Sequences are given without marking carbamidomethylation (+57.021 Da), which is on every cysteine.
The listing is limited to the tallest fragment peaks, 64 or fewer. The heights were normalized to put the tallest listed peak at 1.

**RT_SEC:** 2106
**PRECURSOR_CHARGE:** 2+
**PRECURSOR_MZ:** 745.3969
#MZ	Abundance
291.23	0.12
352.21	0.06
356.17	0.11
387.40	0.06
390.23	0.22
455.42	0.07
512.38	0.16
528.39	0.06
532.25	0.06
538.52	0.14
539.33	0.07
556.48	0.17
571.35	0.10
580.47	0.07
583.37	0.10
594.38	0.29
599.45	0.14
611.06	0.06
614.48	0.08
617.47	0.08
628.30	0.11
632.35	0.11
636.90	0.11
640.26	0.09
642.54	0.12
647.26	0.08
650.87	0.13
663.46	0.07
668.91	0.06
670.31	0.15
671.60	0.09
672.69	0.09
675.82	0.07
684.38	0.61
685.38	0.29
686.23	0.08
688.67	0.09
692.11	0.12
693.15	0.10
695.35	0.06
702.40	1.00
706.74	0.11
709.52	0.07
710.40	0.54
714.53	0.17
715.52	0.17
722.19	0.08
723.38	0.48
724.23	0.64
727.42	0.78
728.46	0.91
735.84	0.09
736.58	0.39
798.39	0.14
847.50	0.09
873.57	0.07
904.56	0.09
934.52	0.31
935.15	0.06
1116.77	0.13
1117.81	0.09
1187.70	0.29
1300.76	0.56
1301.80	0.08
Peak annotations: nothing assigned
Possible sequences: none found
Precursor neutral mass: 1488.779 Da

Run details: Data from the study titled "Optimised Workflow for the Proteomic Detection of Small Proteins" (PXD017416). The biological source of the sample is Bacillus subtilis subsp. subtilis str. 168. Sample conditions: strain: 168 trp+; material: cells; extract: Lys-C digest; method: LTQ Orbitrap Elite, CID. Acquired with CID fragmentation. Fragment m/z values are accurate only to about 0.5.